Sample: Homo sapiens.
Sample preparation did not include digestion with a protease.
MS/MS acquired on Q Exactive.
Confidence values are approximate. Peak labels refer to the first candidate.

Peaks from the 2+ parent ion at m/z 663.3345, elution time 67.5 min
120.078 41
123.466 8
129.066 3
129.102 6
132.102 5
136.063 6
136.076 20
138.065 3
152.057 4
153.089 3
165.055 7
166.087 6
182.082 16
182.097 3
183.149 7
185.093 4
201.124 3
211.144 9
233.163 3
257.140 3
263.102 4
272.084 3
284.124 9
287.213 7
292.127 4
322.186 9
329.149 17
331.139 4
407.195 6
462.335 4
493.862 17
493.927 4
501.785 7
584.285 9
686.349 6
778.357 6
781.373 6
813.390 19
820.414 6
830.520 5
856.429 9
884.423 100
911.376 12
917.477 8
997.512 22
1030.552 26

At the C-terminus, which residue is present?
Residue: tyrosine (Y).

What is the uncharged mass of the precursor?
1324.654 Da, calculated as (m/z − 1.00728) × 2.

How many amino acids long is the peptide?
Its length is 11 residues.

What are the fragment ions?
182.082,y1
329.149,y2
322.186,b3
584.285,b5
813.390,b7
407.195,b7++
884.423,b8
997.512,b9
856.429,a8
263.102,int FD
136.076,Imm-Y

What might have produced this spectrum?
HAIFDTQAIFY
Estimated confidence: 0.99
Could also be: none

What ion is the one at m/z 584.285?
What appears at m/z 584.285 is b5, namely the first 5 residues (HAIFD), charge 1+.

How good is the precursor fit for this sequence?
The theoretical value, m/z 663.3299, yields a relative error of +7.0 ppm.